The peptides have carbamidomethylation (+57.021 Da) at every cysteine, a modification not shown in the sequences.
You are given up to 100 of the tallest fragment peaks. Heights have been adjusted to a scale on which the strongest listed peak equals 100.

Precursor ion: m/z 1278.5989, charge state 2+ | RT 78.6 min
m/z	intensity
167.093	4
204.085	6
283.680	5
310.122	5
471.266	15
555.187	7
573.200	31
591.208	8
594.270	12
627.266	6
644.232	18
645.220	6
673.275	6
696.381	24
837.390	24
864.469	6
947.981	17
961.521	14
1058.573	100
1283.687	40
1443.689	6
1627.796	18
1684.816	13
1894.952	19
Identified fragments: [(1058.57, "y10"), (1283.69, "y12"), (573.20, "b5-18"), (696.38, "y6"), (1894.95, "y18"), (1627.80, "y15"), (644.23, "b6-18"), (947.98, "y18^2"), (471.27, "y4"), (961.52, "y9"), (1684.82, "y16"), (591.21, "b5"), (645.22, "b6-17"), (864.47, "y8")]
Top hit: [Acetyl]-MDSNTAPLGPSCPQPPPAPQPQAR (strong, 90%)
Calculated monoisotopic mass: 2555.1897 Da | Error: -2.5 ppm | Share of listed intensity explained: 80% | Bond coverage: 10 of 23 | From protein: Wolframin (WFS1, O76024) | Observed mass: 2555.183 Da

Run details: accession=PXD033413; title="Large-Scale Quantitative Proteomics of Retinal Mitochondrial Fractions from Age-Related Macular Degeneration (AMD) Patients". The sample was obtained from Homo sapiens. Conditions of this sample: material: retinal pigment epithelium, organelle-enriched fraction; clinical group: no AMD (Minnesota Grading System stage 1). Digestion was done with trypsin. These spectra were measured on Orbitrap Fusion Lumos.